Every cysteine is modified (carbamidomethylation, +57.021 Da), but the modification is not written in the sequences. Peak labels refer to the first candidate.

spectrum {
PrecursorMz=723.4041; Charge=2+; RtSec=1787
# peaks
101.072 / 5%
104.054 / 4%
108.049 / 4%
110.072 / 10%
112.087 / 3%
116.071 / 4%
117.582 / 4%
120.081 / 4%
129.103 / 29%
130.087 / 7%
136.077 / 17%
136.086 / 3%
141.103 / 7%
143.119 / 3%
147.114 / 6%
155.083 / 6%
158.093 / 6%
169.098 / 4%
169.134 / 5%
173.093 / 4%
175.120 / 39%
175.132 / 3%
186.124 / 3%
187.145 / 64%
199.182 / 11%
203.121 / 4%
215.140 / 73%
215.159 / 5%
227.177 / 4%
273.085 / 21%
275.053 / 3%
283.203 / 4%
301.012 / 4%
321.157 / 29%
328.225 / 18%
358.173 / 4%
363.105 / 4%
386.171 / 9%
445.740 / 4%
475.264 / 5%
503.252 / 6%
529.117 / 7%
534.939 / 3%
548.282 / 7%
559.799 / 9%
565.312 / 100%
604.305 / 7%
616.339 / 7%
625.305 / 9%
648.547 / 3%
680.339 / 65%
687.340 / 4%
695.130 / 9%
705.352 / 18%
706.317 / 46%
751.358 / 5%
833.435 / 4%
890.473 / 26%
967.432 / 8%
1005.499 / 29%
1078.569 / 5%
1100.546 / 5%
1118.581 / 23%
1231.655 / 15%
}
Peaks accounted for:
| m/z | ion |
|---|---|
| 101.07 | Imm-Q |
| 112.09 | Imm-R-NH3 |
| 155.08 | internal AT-H2O |
| 158.09 | y1-NH3 |
| 173.09 | internal AT |
| 175.12 | y1 |
| 186.12 | internal GK |
| 187.15 | a2 |
| 199.18 | internal II-CO |
| 215.14 | b2 |
| 227.18 | internal II |
| 328.23 | b3 |
| 445.74 | y8 2+ |
| 475.26 | y4 |
| 503.25 | y9 2+ |
| 559.80 | y10 2+ |
| 604.31 | y5 |
| 616.34 | y11 2+ |
| 687.34 | y6-H2O |
| 705.35 | y6 |
| 890.47 | y8 |
| 1005.50 | y9 |
| 1118.58 | y10 |
| 1231.66 | y11 |
Candidates, best first: {"TIIIDGKTEQATR": "99%"}
PTMs: none
Molecular formula: C61H108N18O22
Share of listed intensity explained: 45%
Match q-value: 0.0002
Precursor neutral mass: 1444.794 Da
Residues the ladder does not order: T1-I2, G6-K7, Q10-T12

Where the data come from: Organisms in this study: Candidatus Kuenenia stuttgartensis and Candidatus Brocadia sapporoensis. Sample details: material: enrichment culture biomass. The digesting enzyme was trypsin. Peptides were fragmented with HCD and the spectra were recorded on Q Exactive.